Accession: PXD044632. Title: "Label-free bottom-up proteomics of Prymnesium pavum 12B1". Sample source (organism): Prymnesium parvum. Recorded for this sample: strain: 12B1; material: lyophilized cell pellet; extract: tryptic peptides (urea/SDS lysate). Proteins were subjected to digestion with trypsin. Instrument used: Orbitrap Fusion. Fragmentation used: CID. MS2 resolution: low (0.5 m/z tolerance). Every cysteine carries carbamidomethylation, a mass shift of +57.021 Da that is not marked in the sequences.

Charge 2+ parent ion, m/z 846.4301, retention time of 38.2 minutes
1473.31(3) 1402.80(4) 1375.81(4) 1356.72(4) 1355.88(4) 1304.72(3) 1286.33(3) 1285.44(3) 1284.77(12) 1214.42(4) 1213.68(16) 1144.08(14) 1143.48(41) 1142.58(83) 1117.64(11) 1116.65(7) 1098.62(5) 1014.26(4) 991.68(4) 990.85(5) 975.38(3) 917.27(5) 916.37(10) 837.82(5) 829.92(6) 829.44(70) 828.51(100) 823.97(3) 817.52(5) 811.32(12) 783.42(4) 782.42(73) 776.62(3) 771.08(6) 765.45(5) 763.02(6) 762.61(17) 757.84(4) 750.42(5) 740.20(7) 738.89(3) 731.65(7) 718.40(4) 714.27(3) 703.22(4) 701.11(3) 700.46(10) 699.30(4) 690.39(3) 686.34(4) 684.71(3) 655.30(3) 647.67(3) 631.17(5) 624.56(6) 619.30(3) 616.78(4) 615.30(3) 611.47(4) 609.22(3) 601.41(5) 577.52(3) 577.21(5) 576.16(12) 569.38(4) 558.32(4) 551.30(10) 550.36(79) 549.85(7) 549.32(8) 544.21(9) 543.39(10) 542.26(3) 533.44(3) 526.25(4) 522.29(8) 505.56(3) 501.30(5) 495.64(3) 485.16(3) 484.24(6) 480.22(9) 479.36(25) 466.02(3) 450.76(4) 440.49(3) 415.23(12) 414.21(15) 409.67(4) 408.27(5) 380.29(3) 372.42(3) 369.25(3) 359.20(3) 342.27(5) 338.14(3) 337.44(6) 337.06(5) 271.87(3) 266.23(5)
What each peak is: y6 (576.16), y8 (718.40), y10 (916.37), y12 (1142.58), y14 (1284.77), y17²⁺ (762.61), y18²⁺ (811.32), b3 (266.23), b5 (408.27), b7 (550.36), b13 (1116.65), y6-H2O (558.32), y8-H2O (700.46), b13-H2O (1098.62), a5 (380.29), a7 (522.29), b6 or y5 (479.36), y13 or b14 (1213.68), b7 iso1 (551.30), y6 iso1 (577.21), y10 iso1 (917.27), y12 iso1 (1143.48)
Ranking:
#1 APPAAAAPEPTAAPSTSGK | 0.99
Modifications: none; Molecular formula: C73H118N20O26; Monoisotopic mass: 1690.8526 Da; Precursor mass error: -4.1 ppm; Share of listed intensity explained: 39%; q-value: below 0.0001; Stretches of unproven order: P8-E9, P10-T11, P14-K19